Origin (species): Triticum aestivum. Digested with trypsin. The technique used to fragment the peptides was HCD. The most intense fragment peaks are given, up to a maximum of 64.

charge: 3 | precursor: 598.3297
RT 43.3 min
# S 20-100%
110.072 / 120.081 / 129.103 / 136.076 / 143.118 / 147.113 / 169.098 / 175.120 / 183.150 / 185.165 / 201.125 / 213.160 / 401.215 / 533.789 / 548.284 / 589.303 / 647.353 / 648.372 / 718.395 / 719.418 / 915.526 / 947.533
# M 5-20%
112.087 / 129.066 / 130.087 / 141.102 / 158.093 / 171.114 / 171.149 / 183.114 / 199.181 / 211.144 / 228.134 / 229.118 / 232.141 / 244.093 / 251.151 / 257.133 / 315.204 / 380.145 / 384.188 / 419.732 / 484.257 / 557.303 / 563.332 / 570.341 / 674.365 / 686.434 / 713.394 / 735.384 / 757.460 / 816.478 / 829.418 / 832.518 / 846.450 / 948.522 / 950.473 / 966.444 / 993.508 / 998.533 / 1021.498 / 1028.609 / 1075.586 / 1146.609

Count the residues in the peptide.
16 residues long.

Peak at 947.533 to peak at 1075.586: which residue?
The peaks are 128.053 apart, matching glutamine (Q) with residue mass 128.059.

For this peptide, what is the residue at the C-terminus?
Arginine (R)

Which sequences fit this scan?
VLQGHIALDQAVFPER
Reliability: very strong
Alternative assignments: none

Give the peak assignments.
- imm. H, 110.072
- imm. R-NH3, 112.087
- imm. F, 120.081
- int AV-CO, 143.118
- y1-NH3, 158.093
- int AV, 171.114
- y1, 175.120
- a2, 185.165
- int LD-CO, 201.125
- b2, 213.160
- int LD, 229.118
- int DQ, 244.093
- int HI, 251.151
- y3-NH3, 384.188
- y3, 401.215
- y4, 548.284
- y5, 647.353
- y6, 718.395
- b7, 719.418
- y7-NH3, 829.418
- y7, 846.450
- b9, 947.533
- b10, 1075.586

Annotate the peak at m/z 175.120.
Ion y1 is the peak at m/z 175.120: the last residue (R), charge 1+.

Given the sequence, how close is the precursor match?
Computed m/z 598.3283, giving +2.3 ppm error.